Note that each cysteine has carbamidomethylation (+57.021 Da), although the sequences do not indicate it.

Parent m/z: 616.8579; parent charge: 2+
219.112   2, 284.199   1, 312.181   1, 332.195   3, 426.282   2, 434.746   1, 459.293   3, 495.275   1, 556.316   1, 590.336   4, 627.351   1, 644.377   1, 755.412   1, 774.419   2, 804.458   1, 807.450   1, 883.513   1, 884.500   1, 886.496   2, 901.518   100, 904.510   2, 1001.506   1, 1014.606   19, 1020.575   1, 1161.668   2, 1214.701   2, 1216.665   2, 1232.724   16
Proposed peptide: AFLPK[hydroxyisobutyryl]MLAQK (confidence 0.90)
Error: +1.1 ppm
Share of listed intensity explained: 79%
Backbone bonds with an ion: 6 of 9
Protein match: Dehydrogenase/reductase SDR family member 6 (Bdh2, Q8JZV9)
Species: Mus musculus
Precursor neutral mass: 1231.701 Da
Order not fixed by the main ion series: L7-K10
Matched peaks: b2 (219.112), b3 (332.195), y4 (459.293), internal LPK[hydroxyisobutyryl]M (556.316), y5 (590.336), internal PK[hydroxyisobutyryl]MLA (627.351), internal PK[hydroxyisobutyryl]MLAQ (755.412), b6 (774.419), y6 (804.458), y7-NH3 (884.500), y7 (901.518), y8 (1014.606), y9 (1161.668)

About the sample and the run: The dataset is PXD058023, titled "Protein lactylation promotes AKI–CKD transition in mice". The sample derives from Mus musculus. The sample: material: kidney. The proteins were cleaved with trypsin. Instrument used: timsTOF Pro. Multiply charged fragments may be listed at their singly charged m/z, since the data were charge-deconvoluted.